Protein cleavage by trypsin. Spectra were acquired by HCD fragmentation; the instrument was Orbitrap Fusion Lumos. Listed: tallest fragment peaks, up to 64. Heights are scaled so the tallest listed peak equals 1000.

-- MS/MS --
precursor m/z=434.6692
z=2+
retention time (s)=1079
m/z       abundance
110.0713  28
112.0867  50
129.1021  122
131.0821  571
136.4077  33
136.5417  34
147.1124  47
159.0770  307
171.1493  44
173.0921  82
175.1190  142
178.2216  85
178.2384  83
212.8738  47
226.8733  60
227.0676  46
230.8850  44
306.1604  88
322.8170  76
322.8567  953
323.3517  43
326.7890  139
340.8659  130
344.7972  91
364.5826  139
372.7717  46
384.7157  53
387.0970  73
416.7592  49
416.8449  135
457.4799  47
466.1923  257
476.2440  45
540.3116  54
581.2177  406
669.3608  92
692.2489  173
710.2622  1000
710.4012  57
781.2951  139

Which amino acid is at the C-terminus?
The residue is arginine (R).

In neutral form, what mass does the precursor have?
In daltons, 867.324, from (m/z − 1.00728) × 2.

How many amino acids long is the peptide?
7 residues in total.

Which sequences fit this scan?
- SAEDC[Carbamidomethyl]MR: 99%

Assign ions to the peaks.
mz,ion
112.0867,Imm-R-NH3
131.0821,a2
159.0770,b2
175.1190,y1
306.1604,y2
466.1923,y3
581.2177,y4
692.2489,y5-H2O
710.2622,y5
781.2951,y6

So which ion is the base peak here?
It is y5 at m/z 710.2622: the last 5 residues (EDCMR), charge 1+.